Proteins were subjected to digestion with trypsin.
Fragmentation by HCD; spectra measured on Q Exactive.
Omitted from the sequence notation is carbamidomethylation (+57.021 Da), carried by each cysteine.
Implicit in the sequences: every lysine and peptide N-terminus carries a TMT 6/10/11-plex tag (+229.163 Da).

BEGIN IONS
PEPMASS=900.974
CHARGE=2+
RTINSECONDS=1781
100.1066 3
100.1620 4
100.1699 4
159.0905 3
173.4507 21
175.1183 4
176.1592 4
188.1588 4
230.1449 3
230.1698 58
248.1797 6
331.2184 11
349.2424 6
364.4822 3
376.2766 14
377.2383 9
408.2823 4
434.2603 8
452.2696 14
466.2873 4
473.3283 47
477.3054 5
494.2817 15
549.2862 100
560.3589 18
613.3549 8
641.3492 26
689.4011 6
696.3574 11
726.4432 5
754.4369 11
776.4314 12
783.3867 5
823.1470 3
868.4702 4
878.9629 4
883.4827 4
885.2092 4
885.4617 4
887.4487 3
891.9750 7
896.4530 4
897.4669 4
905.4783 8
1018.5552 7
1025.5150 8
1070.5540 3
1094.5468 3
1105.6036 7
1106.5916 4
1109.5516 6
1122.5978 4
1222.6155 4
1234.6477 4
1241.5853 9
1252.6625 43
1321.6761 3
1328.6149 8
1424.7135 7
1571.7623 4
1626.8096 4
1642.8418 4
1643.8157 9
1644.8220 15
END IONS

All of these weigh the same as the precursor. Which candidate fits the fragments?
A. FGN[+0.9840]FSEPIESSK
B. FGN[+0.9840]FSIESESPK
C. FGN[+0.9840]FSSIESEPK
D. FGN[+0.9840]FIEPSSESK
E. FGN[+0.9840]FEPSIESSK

FGN[+0.9840]FSIESESPK, candidate B.

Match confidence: 99%
Marked peaks:
| m/z | ion |
|---|---|
| 376.2766 | y1 |
| 473.3283 | y2 |
| 560.3589 | y3 |
| 689.4011 | y4 |
| 776.4314 | y5 |
| 905.4783 | y6 |
| 1018.5552 | y7 |
| 1105.6036 | y8 |
| 1252.6625 | y9 |
| 1424.7135 | y11 |
| 377.2383 | b1 |
| 434.2603 | b2 |
| 549.2862 | b3 |
| 696.3574 | b4 |
| 783.3867 | b5 |
| 1025.5150 | b7 |
| 1241.5853 | b9 |
| 1328.6149 | b10 |
| 1234.6477 | y9-H2O |
| 1094.5468 | b8-H2O |
| 349.2424 | a1 |
| 891.9750 | precursor-H2O++ |
| 230.1698 | cleaved tag |